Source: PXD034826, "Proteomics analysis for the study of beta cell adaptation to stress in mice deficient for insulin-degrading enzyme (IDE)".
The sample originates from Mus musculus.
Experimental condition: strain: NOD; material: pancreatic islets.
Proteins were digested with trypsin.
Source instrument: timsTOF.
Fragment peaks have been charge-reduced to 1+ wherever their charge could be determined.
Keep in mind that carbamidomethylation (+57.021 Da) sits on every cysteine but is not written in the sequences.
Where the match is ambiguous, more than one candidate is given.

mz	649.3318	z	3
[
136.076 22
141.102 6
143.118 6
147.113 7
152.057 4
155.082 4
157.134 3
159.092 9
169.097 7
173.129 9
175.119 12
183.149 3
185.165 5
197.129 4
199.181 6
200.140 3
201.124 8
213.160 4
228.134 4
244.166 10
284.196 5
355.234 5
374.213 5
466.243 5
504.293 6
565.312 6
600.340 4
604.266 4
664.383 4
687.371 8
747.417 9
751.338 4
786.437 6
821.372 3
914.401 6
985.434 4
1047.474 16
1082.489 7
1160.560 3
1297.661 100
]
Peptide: RVTFPSDEDIVSGAVEPK (fairly confident, 90%)
PTMs: none | Chemical formula: C85H136N22O30 | Mass error: -2.9 ppm | Bonds covered: 7 of 17 | Protein match: Protein phosphatase 1 regulatory subunit 37 (Ppp1r37, Q8BKR5) | Residues: 51-68 | Taxon: Mus musculus | Measured neutral mass: 1944.974 Da | Stretches of unproven order: R1-F4, P5-D9, G13-E16
Assigned peaks:
[
136.076 22 (?)
141.102 6 (?)
143.118 6 (?)
147.113 7 (y_1)
152.057 4 (?)
155.082 4 (?)
157.134 3 (?)
159.092 9 (?)
169.097 7 (?)
173.129 9 (?)
175.119 12 (?)
183.149 3 (?)
185.165 5 (?)
197.129 4 (?)
199.181 6 (?)
200.140 3 (?)
201.124 8 (?)
213.160 4 (?)
228.134 4 (?)
244.166 10 (y_2)
284.196 5 (?)
355.234 5 (?)
374.213 5 (?)
466.243 5 (?)
504.293 6 (b_4)
565.312 6 (?)
600.340 4 (y_6)
604.266 4 (?)
664.383 4 (?)
687.371 8 (y_7)
747.417 9 (?)
751.338 4 (?)
786.437 6 (y_8)
821.372 3 (?)
914.401 6 (?)
985.434 4 (?)
1047.474 16 (b_9)
1082.489 7 (?)
1160.560 3 (b_10)
1297.661 100 (?)
]